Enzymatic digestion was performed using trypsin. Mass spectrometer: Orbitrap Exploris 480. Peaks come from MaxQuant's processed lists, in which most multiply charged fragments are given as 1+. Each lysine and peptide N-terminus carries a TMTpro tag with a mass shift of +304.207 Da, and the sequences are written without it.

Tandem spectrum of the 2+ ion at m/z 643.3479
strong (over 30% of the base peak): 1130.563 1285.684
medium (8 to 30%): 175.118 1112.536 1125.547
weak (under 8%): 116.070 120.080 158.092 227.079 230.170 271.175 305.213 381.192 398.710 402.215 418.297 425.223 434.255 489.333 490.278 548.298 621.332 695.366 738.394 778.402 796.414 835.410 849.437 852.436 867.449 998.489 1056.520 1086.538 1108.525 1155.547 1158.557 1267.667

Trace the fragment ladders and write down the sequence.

A neutral mass of 1284.681 Da follows from the precursor at m/z 643.3479 with charge 2+.

y ladder, starting at 19.018 for water plus a proton, read from the C-terminus:
y1 175.118: +156.100 = R
y? 490.278: +315.160 = an unread stretch
y? 738.394: +248.116 = a gap (could be F + T, in either order)
y? 852.436: +114.042 = N
MH+ - last y ion: 433.25 = E with the terminal +304.21

b ions: N-terminus first, starting mass one proton (1.007):
b1 434.255: +433.248 = E with the terminal +304.21
b2 548.298: +114.043 = N
b3 695.366: +147.068 = F
b4 796.414: +101.048 = T
b5 867.449: +71.035 = A
b6 998.489: +131.040 = M
MH+ minus water minus the last b ion: 269.19 = a gap (could be L/I + R, in either order)

Given the precursor mass, the b ion at 998.489 and the y ion at 175.118 break bonds that are 113.09 apart: L/I

The matching sequence is ENFTAMLR, which has a calculated mass of 1284.682 Da. The masses do not tell L from I, so that choice is not read from the ladders.

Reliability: near certain, 99%
Assignments:
175.118,y1
490.278,y4
738.394,y6
852.436,y7
434.255,b1
548.298,b2
695.366,b3
796.414,b4
867.449,b5
998.489,b6
158.092,y1-17
271.175,y2-17
402.215,y3-17
835.410,y7-17
778.402,b4-18
849.437,b5-18
1285.684,precursor
120.080,imm. F
305.213,whole tag